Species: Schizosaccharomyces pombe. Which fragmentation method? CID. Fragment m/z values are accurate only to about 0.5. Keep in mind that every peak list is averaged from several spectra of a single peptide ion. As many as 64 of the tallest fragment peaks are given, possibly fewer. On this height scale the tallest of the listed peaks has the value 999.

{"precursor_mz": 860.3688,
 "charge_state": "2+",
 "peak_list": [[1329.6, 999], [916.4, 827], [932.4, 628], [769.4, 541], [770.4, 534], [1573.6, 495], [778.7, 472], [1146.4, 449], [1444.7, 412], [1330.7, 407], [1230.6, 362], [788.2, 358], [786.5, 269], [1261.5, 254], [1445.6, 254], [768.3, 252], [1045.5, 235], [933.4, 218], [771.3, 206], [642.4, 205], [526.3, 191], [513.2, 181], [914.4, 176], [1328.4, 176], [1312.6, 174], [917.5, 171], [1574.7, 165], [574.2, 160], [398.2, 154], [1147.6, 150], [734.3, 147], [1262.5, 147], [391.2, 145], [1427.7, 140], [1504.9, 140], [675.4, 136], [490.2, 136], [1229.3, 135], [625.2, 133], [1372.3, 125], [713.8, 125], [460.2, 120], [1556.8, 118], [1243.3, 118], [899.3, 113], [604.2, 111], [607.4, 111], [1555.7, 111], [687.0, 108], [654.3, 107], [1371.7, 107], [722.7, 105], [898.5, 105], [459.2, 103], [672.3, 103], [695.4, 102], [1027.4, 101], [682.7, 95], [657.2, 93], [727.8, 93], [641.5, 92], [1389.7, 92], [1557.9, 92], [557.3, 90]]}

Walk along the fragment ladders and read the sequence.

The neutral mass calculated from the precursor m/z 860.3688 and charge 2+ is 1718.723 Da.

Beginning at water plus a proton (19.018), read the y ions from the C-terminus:
y ion 391.2: +372.2 = maybe W + W
y ion 490.2: +99.0 = V
y ion 604.2: +114.0 = N
y ion 788.2: +184.0 = possibly A + L/I, or P + S (order not shown)
y ion 916.4: +128.2 = K/Q
y ion 1045.5: +129.1 = E
y ion 1146.4: +100.9 = T
y ion 1261.5: +115.1 = D
y ion 1389.7: +128.2 = K/Q
The whole peptide (MH+) lies 330.0 above the last y ion, matching residues not identified by this step

b series (read from the N-terminus; start 1.007, a proton):
b ion 459.2: +458.2 = residues not identified by this step
b ion 574.2: +115.0 = D
b ion 932.4: +358.2 = residues not identified by this step
b ion 1230.6: +298.2 = residues not identified by this step
b ion 1329.6: +99.0 = V
b ion 1444.7: +115.1 = D
b ion 1573.6: +128.9 = E
Last b -> MH+ - H2O (whole peptide): 128.1 = K/Q

These singly charged ions give only part of the sequence: [330.0](K/Q)DTE(K/Q)[184.0]NVDE(K/Q).

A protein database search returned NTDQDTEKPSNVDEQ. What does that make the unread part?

NTD accounts for the 330.0 gap (calc. 330.118).
PS accounts for the 184.0 gap (calc. 184.085).
Total: 1718.723 Da calculated, 1718.723 Da from the precursor.

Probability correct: 99%
Peak assignments: y3 at 391.2; b4 at 459.2; y4 at 490.2; b5 at 574.2; y5 at 604.2; b6-H2O at 657.2; y12^2 at 695.4; y7 at 788.2; b8-H2O at 914.4; y8 at 916.4; y8 M+1 at 917.5; b8 at 932.4; b8 M+1 at 933.4; y9 at 1045.5; y10 at 1146.4; y10 M+1 at 1147.6; b11 at 1230.6; y11 at 1261.5; y11 M+1 at 1262.5; b12-NH3 at 1312.6; b12 at 1329.6; b12 M+1 at 1330.7; y12 at 1389.7; b13 at 1444.7; b13 M+1 at 1445.6; b14-H2O at 1555.7; b14 at 1573.6; b14 M+1 at 1574.7